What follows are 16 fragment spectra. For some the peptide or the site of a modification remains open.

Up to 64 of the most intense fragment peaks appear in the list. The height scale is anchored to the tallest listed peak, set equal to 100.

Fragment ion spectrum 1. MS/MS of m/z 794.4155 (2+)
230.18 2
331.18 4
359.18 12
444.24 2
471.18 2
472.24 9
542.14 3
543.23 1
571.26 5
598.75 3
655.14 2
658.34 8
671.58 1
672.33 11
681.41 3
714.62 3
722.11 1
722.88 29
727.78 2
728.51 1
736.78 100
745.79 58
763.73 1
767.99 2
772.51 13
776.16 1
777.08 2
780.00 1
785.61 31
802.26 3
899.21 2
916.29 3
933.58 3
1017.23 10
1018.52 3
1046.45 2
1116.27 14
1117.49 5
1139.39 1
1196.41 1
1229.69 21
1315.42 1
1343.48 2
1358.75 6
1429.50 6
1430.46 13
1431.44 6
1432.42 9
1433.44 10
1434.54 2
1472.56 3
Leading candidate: none found

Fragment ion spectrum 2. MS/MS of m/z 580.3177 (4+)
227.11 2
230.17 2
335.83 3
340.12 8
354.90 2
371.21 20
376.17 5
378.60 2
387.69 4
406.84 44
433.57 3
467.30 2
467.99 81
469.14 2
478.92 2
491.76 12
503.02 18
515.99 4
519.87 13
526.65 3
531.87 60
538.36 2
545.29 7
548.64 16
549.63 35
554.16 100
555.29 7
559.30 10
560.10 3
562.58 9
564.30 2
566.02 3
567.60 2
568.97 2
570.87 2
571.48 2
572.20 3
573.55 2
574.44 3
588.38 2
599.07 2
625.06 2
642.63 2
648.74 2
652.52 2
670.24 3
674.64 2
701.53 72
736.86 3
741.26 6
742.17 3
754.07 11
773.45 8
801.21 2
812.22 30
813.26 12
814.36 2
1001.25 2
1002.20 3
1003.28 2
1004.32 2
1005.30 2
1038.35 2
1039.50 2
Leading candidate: (tmt)-GIVNGAAPELPVPTGGPM(cam)AGAR
Reliability: long shot, 35%
Not ruled out: none of these (likely, 65%)
Annotation:
371.21 b6^2
406.84 b7^2
519.87 b9^2
545.29 y5-17
670.24 b5
741.26 b6
742.17 b6 isotope
754.07 y15^2
773.45 y8 or b14^2
812.22 b7
813.26 b7 isotope
1038.35 b9
1039.50 b9 isotope

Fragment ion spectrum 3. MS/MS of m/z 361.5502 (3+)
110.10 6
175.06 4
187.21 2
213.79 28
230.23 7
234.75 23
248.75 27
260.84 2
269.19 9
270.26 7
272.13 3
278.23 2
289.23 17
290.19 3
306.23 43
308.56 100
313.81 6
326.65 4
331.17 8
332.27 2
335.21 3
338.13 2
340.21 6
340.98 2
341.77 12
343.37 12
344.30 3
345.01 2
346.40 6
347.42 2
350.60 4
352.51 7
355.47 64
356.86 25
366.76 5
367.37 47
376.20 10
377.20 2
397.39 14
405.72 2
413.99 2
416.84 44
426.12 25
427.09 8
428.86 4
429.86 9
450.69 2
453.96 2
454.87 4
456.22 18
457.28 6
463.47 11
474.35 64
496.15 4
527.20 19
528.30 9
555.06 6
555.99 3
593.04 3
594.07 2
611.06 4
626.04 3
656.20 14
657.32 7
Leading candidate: (tmt)-IIAEHNR with an M+1 precursor
Reliability: near certain, 98%
Chemical formula: C44[13C]4H81N14[15N]O13; Theoretical neutral mass: 1080.6243 Da; Bonds covered: 6 of 6; Order not fixed by the main ion series: none
Annotation:
110.10 immonium H
175.06 y1
213.79 y3^2
269.19 y4-18^2
278.23 y4^2
289.23 y2
313.81 y5^2
343.37 b1
355.47 parent-18^3
397.39 b5^2
426.12 y3
427.09 y3 isotope
456.22 b2
457.28 b2 isotope
527.20 b3
528.30 b3 isotope
555.06 y4
656.20 b4
657.32 b4 isotope

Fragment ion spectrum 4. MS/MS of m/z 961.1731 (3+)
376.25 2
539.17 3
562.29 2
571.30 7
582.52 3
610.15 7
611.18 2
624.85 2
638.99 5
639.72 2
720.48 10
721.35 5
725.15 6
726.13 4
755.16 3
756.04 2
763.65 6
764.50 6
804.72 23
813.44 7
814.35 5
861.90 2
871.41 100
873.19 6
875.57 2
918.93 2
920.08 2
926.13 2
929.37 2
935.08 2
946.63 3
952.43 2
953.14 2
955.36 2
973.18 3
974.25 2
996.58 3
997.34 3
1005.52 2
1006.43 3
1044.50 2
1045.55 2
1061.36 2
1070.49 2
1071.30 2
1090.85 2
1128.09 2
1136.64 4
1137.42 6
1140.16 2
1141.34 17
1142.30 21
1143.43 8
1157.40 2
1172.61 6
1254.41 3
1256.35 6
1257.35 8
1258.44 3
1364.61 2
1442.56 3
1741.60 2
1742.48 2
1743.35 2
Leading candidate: (tmt)-K(tmt)WTEC(cam)LYSVDPATFDAYK(tmt)
Reliability: near certain, 99%
Chemical formula: C125[13C]12H204N25[15N]3O37S; Theoretical neutral mass: 2880.4977 Da; Mass error: -0.1 ppm; Bonds covered: 9 of 17; Cleavage: one end was not made by the enzyme; Order not fixed by the main ion series: K1-Y7, P11-A12, Y17-K18
Annotation:
539.17 y2
610.15 y3
611.18 y3 isotope
720.48 b7^2
725.15 y4
726.13 y4 isotope
763.65 b8^2
804.72 b9-17^2 or b9-18^2
813.44 b9^2
861.90 b10-18^2
871.41 b10^2
973.18 y6
974.25 y6 isotope
1005.52 b13^2
1141.34 y8
1256.35 y9
1442.56 y11

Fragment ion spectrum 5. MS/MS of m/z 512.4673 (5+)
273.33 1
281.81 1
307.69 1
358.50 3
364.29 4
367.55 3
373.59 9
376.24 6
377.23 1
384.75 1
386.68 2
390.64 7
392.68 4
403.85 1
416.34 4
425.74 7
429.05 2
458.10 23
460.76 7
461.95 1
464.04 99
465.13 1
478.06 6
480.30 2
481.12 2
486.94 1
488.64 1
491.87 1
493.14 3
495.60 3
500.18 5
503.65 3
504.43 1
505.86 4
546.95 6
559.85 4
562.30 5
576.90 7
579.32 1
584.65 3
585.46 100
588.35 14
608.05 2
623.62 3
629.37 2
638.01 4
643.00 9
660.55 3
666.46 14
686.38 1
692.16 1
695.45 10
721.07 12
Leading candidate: (tmt)-HAC(cam)AHNPTGVDPRPEQWK(tmt)
Reliability: near certain, 99%
Chemical formula: C106[13C]8H174N32[15N]2O31S; Theoretical neutral mass: 2557.3014 Da; Mass error: -0.5 ppm; Bonds covered: 6 of 17; Cleavage: one end was not made by the enzyme; Order not fixed by the main ion series: H1-T8, P12-Q16
Annotation:
376.24 y1
377.23 y1 isotope
464.04 b11^3
562.30 y2
585.46 y7^2 or y13^3
588.35 b9^2
638.01 b10^2
643.00 y8^2
666.46 b16^3
695.45 b11^2
721.07 y10^2

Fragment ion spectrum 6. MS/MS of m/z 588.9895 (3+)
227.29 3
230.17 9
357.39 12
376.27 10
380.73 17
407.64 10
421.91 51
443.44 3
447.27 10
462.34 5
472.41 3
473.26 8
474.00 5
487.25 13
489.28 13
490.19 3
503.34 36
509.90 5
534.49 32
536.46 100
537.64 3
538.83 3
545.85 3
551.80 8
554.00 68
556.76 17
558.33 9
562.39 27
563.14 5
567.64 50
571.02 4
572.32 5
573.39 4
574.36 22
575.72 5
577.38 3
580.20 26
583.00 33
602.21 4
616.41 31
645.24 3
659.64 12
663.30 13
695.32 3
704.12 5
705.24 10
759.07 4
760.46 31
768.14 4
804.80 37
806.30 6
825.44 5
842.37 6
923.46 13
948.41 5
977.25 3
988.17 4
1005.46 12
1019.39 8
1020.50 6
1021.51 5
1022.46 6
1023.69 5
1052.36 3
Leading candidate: (tmt)-RTPEEYPESAK(tmt)
Reliability: near certain, 99%
Chemical formula: C72[13C]8H127N17[15N]2O25; Theoretical neutral mass: 1763.9460 Da; Mass error: +0.4 ppm; Bonds covered: 8 of 10; Cleavage: one end was not made by the enzyme; Order not fixed by the main ion series: R1-T2, P3-E4
Annotation:
357.39 b4^2
376.27 y1
380.73 y5^2
421.91 b5^2
447.27 y2
462.34 y6^2
487.25 b2
503.34 b6^2
534.49 y3
551.80 b7^2
583.00 parent-18^3
616.41 b8^2
645.24 y4-18
659.64 b9^2
663.30 y4
760.46 y5
825.44 b5-17
842.37 b5
923.46 y6
1005.46 b6

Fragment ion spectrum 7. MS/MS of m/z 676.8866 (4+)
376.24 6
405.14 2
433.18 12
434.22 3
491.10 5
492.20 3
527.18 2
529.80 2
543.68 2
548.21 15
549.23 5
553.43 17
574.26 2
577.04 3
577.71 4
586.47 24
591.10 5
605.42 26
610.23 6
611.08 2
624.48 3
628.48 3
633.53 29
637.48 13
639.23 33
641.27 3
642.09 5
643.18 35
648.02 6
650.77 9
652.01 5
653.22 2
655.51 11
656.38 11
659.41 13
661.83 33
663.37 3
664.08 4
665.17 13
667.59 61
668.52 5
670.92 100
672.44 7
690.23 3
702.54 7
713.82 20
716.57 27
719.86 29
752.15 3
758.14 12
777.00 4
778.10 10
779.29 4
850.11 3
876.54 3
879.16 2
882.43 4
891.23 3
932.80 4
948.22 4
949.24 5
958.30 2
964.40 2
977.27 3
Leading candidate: (tmt)-K(tmt)LYGVQFHPEVGLTEN(deam)GK(tmt)
Reliability: near certain, 98%
Chemical formula: C116[13C]12H201N26[15N]3O34; Theoretical neutral mass: 2703.5204 Da; Mass error: -1.2 ppm; Bonds covered: 8 of 17; Order not fixed by the main ion series: K1-H8, P9-E10, T14-E15
Annotation:
376.24 y1
433.18 y2
434.22 y2 isotope
548.21 y3
549.23 y3 isotope
553.43 b10^3
586.47 b11^3
605.42 b12^3
637.48 y10^2
643.18 b13^3
659.41 y4-18
716.57 b8^2
719.86 b15^3
758.14 b16^3
778.10 y5

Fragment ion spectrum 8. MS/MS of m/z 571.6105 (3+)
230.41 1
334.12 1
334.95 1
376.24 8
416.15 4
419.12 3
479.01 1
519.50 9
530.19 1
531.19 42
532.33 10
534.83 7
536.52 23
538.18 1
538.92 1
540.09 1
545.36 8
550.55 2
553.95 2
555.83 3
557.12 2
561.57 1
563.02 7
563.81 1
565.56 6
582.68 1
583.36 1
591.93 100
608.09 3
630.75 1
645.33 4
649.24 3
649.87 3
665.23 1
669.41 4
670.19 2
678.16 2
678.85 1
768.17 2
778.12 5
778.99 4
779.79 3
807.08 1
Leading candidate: not identified

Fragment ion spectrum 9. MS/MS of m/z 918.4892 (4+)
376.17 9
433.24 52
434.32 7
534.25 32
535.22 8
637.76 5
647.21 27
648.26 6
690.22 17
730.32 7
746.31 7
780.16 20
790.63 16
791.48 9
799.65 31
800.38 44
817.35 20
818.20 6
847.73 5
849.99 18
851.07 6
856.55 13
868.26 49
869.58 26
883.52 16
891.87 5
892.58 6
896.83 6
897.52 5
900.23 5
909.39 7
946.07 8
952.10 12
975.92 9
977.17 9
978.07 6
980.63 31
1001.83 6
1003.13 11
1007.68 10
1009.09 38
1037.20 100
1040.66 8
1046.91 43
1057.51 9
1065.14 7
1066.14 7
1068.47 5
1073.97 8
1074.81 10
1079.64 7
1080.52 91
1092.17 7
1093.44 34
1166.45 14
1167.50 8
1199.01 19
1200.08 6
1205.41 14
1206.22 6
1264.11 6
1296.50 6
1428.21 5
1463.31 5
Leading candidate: (tmt)-SIYFQPPSFYVSAQDLPNIEN(deam)GGVAVLTGK(tmt)
Reliability: likely, 70%
Not ruled out: (tmt)-SIYFQPPSFYVSAQDLPN(deam)IENGGVAVLTGK(tmt) (long shot, 5%); none of these (long shot, 25%)
Same sequence; the site is what is uncertain.
Annotation, taking the likeliest candidate:
376.17 y1
433.24 y2
434.32 y2 isotope
534.25 y3
535.22 y3 isotope
637.76 y11^2
647.21 y4
648.26 y4 isotope
746.31 y5
800.38 y6-17 or y14^2
817.35 y6
818.20 y6 isotope
856.55 y15^2
868.26 b5
980.63 b15^2
1037.20 b16^2
1057.51 y19^2
1199.01 b19^2
1296.50 b9
1463.31 b25^2

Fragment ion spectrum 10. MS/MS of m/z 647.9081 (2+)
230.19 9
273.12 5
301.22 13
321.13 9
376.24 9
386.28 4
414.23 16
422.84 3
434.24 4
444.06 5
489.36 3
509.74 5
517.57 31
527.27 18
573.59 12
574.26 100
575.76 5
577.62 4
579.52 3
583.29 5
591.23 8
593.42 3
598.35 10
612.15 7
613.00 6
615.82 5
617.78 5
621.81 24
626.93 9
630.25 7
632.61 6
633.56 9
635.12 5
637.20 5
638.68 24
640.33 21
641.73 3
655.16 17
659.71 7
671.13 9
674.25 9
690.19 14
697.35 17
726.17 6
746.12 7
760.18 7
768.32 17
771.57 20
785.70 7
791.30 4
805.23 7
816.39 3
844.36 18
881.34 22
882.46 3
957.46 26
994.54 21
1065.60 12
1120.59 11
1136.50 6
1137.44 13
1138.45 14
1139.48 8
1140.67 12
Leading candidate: (tmt)-AILIGFLYR
Reliability: near certain, 99%
Chemical formula: C61[13C]4H104N13[15N]O13; Theoretical neutral mass: 1293.8012 Da; Mass error: +0.4 ppm; Bonds covered: 8 of 8; Cleavage: one end was not made by the enzyme; Order not fixed by the main ion series: none
Annotation:
273.12 a1
301.22 b1
321.13 y2-17
386.28 a2
414.23 b2
527.27 b3
598.35 y4
637.20 y5-18
638.68 parent-18^2
640.33 b4
655.16 y5
697.35 b5
768.32 y6
844.36 b6
881.34 y7
882.46 y7 isotope
957.46 b7
994.54 y8
1120.59 b8

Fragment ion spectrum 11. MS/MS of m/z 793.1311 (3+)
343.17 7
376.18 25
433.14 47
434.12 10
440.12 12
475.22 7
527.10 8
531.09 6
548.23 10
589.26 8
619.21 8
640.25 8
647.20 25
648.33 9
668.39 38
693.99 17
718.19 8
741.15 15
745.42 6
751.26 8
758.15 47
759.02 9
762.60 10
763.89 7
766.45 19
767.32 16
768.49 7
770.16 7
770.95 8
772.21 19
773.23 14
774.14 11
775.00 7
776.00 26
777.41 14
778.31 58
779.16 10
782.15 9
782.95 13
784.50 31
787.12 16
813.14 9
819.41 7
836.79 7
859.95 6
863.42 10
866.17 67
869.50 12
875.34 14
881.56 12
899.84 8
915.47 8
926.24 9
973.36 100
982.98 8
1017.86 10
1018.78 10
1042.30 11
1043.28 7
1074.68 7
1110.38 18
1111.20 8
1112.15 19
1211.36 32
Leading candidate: (tmt)-IALITVSDK(tmt)DTDVN(deam)GK(tmt)
Reliability: near certain, 99%
Chemical formula: C96[13C]12H184N21[15N]3O34; Theoretical neutral mass: 2376.3720 Da; Mass error: -0.2 ppm; Bonds covered: 10 of 15; Order not fixed by the main ion series: T5-D8, K9-D10, T11-D12
Annotation:
343.17 b1
376.18 y1
433.14 y2
434.12 y2 isotope
527.10 b3
531.09 y3-17
548.23 y3
640.25 b4
647.20 y4
648.33 y4 isotope
668.39 y8^2
758.15 b10^2
787.12 parent-18^3
863.42 y6
866.17 b12^2
869.50 y12^2
915.47 b13^2
926.24 y13^2
973.36 b14^2
982.98 y14^2
1017.86 y15^2
1042.30 b8
1043.28 b8 isotope

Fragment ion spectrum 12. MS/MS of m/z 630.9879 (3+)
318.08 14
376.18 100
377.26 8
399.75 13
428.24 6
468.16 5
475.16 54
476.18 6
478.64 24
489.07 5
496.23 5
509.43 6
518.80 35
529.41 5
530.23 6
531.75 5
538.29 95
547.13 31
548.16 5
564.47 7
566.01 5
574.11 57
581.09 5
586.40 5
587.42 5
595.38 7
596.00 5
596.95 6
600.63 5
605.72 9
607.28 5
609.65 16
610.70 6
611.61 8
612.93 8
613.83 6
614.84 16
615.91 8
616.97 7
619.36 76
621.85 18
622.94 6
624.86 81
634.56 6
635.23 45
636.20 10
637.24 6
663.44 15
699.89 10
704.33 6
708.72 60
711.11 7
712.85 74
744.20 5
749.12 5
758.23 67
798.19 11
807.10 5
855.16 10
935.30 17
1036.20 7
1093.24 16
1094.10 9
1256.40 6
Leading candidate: (tmt)-M(ox)W(ox)EVQTGYC(cam)VK(tmt)
Reliability: likely, 70%
Not ruled out: none of these (long shot, 30%)
Annotation:
318.08 y3^2
376.18 y1
377.26 y1 isotope
399.75 y4^2
428.24 y5^2
468.16 b5^2
475.16 y2
476.18 y2 isotope
478.64 y6^2
518.80 b6^2
538.29 b7-18^2
547.13 b7^2
624.86 parent-18^3
635.23 y3
636.20 y3 isotope
699.89 b9-18^2
708.72 b9^2
758.23 b10^2 or y10^2
798.19 y4
807.10 b4
855.16 y5
935.30 b5
1036.20 b6
1093.24 b7
1094.10 b7 isotope
1256.40 b8

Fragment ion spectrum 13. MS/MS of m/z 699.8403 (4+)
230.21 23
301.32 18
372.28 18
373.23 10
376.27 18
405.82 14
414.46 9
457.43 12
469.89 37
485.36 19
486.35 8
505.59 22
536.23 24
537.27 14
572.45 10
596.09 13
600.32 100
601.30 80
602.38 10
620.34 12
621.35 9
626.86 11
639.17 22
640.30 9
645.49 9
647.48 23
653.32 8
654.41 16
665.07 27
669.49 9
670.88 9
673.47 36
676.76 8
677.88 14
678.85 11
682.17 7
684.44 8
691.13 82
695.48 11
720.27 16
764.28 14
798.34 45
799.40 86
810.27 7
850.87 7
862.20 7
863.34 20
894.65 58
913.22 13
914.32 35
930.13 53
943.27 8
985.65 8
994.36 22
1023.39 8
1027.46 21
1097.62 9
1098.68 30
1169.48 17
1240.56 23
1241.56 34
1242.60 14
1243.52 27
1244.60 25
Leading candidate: (tmt)-ETAAAHQASSSPPIDAATAEPYGFR plus a sodium ion in place of a proton (+21.982 Da), site not determined
Reliability: toss-up, 40%
Not ruled out: none of these (toss-up, 60%)
Annotation:
405.82 b6^2
469.89 b7^2
505.59 b8^2
639.17 y5
640.30 y5 isotope
673.47 b5
684.44 b12^2
695.48 parent-18^4
764.28 y14^2
810.27 b6
850.87 y16^2
894.65 y17^2
930.13 y18^2
994.36 y19^2 or y9-17
1169.48 y23^2

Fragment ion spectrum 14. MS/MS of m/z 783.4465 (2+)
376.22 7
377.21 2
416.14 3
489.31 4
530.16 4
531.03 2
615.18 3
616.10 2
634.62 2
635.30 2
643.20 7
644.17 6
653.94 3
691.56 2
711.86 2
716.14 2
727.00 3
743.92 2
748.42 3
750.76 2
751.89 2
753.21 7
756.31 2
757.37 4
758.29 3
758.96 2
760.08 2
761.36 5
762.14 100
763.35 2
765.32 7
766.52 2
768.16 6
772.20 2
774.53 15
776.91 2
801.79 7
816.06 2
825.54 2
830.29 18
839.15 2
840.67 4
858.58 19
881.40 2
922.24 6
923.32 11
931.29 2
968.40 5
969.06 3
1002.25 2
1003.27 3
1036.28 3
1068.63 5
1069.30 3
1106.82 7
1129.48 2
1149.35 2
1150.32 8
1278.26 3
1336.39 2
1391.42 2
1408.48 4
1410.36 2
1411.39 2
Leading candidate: (tmt)-WNLPVYFQIR with an M+1 precursor
Reliability: likely, 75%
Not ruled out: none of these (long shot, 25%)
Annotation:
530.16 b2
615.18 a3
643.20 b3
922.24 y7
1002.25 b6

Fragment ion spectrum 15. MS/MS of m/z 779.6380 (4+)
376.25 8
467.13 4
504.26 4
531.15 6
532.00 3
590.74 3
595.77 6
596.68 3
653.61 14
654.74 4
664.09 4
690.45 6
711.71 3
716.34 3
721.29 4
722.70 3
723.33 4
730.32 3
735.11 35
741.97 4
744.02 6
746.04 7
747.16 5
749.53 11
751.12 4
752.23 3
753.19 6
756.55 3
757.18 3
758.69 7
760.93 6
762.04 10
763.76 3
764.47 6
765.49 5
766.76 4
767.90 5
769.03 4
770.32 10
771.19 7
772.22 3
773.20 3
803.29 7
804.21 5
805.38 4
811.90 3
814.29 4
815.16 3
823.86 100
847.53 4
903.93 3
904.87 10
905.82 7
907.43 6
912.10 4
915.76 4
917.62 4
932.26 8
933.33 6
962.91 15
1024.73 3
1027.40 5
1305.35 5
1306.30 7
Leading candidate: (tmt)-LSEMLEEEDYPGAIQLC(cam)LEC(cam)QK(tmt) with an M+2 precursor
Reliability: near certain, 98%
Chemical formula: C128[13C]8H219N29[15N]2O45S3; Theoretical neutral mass: 3112.5173 Da; Bonds covered: 5 of 21; Order not fixed by the main ion series: L1-E8, P11-C20
Annotation:
376.25 y1
504.26 y2
653.61 b9^2
735.11 b10^2
823.86 y12^2
904.87 y13^2
962.91 y14^2

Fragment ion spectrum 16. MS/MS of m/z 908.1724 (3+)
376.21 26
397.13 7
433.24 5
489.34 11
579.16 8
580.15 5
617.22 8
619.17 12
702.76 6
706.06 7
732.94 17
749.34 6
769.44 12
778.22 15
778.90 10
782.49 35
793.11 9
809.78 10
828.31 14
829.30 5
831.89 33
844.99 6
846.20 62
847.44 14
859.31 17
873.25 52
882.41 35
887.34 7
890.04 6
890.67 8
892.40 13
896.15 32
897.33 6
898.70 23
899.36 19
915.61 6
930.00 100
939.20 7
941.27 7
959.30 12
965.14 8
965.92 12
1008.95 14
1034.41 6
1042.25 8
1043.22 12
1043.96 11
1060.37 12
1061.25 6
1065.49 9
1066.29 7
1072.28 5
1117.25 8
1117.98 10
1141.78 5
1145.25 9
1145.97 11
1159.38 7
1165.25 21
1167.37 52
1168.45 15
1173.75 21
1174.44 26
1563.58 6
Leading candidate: (tmt)-VLNGPDGEGVPEAVVTLN(deam)NQIK(tmt)
Reliability: toss-up, 55%
Not ruled out: (tmt)-VLNGPDGEGVPEAVVTLNN(deam)QIK(tmt) (long shot, 30%)
Same sequence; the site is what is uncertain.
Annotation, taking the likeliest candidate:
376.21 y1
489.34 y2
617.22 y3
732.94 b13^2
769.44 y12-18^2
778.22 y12^2
782.49 b14^2
828.31 y5-18 or y13^2
831.89 b15^2
846.20 y5
873.25 b16-18^2
882.41 b16^2 or b7
930.00 b17-18^2
959.30 y6
1042.25 y7-18
1060.37 y7
1061.25 y7 isotope
1117.98 b20^2
1159.38 y8
1167.37 b10
1168.45 b10 isotope
1174.44 b21^2
1563.58 b14

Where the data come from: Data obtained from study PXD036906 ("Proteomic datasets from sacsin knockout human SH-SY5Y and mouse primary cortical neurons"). Sample species: Mus musculus. For digestion, trypsin was used. Spectra were acquired by CID fragmentation. MS2 resolution: low (0.5 m/z tolerance).